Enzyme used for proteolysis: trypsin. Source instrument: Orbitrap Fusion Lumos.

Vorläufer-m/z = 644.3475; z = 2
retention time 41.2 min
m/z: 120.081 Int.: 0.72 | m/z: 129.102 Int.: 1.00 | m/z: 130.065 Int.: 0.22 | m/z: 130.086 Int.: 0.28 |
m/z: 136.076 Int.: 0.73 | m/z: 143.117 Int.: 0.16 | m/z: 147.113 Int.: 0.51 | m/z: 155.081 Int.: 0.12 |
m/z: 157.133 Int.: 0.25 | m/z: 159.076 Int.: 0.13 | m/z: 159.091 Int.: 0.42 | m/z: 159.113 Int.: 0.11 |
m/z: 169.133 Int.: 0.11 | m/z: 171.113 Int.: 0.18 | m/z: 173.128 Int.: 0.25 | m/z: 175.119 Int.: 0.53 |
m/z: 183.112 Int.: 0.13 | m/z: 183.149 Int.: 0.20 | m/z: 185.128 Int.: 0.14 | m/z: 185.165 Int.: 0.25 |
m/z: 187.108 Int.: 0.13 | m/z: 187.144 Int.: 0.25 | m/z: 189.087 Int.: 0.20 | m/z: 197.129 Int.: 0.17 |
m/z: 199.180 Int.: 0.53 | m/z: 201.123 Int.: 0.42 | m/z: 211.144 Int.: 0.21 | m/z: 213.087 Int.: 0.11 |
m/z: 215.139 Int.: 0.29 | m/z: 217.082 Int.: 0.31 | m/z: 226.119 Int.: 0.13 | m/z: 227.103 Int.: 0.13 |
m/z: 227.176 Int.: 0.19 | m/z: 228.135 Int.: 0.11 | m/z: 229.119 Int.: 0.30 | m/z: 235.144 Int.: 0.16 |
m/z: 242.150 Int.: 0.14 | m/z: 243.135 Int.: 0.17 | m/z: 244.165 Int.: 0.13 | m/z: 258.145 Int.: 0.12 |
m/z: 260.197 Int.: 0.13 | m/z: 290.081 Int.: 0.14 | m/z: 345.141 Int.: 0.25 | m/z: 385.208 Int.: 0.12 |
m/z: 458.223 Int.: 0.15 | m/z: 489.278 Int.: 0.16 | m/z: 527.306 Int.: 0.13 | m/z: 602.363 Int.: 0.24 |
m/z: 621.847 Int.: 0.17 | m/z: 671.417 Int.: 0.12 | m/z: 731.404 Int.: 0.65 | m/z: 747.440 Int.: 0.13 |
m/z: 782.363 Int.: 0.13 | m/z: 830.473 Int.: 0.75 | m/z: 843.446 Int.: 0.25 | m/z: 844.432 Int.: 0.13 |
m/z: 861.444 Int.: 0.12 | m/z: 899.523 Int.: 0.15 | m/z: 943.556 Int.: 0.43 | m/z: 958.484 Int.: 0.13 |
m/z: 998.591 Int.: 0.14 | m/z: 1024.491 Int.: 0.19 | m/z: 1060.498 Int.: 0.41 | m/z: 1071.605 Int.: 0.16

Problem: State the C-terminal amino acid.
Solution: Arginine (R).

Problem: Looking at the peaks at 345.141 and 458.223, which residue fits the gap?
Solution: The residue mass of leucine or isoleucine (L/I) is 113.084, which matches the gap of 113.082.

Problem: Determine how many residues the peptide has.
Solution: Length: 11 residues.

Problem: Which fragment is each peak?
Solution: 175.119 = y1; 489.278 = y4; 602.363 = y5; 731.404 = y6; 830.473 = y7; 943.556 = y8; 1071.605 = y9; 217.082 = b2; 345.141 = b3; 458.223 = b4; 527.306 = y9-H2O 2+; 189.087 = a2

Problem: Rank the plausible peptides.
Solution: SEQLVEINSLR (firm)

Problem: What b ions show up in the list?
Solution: b2, b3 and b4.

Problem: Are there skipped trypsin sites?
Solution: None.

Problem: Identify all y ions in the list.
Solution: y1, y4, y5, y6, y7, y8 and y9.

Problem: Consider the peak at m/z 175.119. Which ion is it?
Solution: Peak at m/z 175.119, assigned y1: the last residue (R), charge 1+.